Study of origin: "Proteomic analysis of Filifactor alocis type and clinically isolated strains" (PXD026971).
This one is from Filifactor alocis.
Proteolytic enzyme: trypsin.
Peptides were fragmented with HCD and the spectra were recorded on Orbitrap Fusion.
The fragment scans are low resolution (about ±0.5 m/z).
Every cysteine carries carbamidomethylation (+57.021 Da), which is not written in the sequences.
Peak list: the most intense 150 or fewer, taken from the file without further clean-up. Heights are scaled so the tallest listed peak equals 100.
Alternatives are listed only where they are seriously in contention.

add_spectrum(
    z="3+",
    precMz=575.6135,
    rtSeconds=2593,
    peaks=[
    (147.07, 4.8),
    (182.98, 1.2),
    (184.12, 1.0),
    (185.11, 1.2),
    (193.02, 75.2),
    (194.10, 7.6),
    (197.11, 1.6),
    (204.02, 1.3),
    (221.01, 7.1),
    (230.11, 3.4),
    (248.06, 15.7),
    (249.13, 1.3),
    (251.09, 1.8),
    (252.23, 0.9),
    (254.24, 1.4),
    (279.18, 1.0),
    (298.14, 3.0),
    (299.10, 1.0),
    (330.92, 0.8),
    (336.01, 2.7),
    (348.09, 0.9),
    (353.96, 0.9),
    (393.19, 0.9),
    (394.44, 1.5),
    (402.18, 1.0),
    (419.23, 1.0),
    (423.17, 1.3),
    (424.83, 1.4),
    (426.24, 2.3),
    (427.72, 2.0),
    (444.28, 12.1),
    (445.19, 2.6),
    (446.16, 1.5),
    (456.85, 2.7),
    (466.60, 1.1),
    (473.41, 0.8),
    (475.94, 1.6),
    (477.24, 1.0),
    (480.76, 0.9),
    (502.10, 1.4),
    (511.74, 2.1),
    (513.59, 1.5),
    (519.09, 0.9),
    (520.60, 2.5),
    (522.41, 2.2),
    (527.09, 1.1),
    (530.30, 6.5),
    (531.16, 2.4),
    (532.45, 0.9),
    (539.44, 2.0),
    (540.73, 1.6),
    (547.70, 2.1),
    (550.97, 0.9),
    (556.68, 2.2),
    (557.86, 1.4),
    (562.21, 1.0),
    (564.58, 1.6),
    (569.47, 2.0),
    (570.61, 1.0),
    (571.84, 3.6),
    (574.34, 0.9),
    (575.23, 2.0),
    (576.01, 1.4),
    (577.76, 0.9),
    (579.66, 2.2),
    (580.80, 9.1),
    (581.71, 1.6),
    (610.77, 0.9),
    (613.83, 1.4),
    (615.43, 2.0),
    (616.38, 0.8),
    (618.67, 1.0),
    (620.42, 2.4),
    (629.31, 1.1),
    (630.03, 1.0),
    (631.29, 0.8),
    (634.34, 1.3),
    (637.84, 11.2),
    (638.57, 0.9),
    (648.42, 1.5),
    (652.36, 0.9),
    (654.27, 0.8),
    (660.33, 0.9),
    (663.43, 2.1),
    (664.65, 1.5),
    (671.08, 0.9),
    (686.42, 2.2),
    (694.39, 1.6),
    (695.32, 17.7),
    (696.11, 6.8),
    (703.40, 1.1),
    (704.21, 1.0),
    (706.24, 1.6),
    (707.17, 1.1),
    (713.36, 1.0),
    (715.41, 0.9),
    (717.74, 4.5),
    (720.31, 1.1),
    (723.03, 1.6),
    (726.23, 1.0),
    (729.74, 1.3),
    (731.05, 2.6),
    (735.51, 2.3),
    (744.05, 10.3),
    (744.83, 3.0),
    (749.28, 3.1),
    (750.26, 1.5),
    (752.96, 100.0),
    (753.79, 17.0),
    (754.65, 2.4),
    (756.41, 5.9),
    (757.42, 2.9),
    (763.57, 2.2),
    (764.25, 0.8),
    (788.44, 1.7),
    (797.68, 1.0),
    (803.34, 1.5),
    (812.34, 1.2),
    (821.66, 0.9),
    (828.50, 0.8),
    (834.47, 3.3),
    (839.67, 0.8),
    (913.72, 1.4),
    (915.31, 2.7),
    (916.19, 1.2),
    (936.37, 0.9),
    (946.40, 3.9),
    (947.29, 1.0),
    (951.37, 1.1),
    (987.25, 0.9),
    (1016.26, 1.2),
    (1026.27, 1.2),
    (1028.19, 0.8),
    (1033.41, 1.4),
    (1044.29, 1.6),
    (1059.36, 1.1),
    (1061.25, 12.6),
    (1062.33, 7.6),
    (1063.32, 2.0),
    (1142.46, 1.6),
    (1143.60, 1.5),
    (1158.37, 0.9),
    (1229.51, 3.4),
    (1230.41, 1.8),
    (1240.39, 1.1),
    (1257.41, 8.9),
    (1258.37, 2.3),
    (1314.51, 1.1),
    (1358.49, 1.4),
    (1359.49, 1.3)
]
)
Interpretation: GYDDNTFRPSQPVTK
Conf.: 0.99
Calculated mass: 1723.8166 Da | Precursor mass error: +1.2 ppm | Intensity explained: 56% | Protein: SLH domain-containing protein (HMPREF0389_01571, D6GTY1) | Residues whose order the peaks leave open: P9-Q11, P12-V13
Marked peaks: 147.07 y1, 193.02 a2, 221.01 b2, 230.11 y2-H2O, 248.06 y2, 336.01 b3, 426.24 y4-H2O, 444.28 y4, 445.19 y4 isotope, 456.85 y8++, 530.30 y9++, 571.84 y10-H2O++, 580.80 y10++, 637.84 y11++, 686.42 y12-H2O++, 695.32 y12++, 744.05 y13-H2O++, 752.96 y13++, 756.41 y7, 757.42 y7 isotope, 834.47 y14++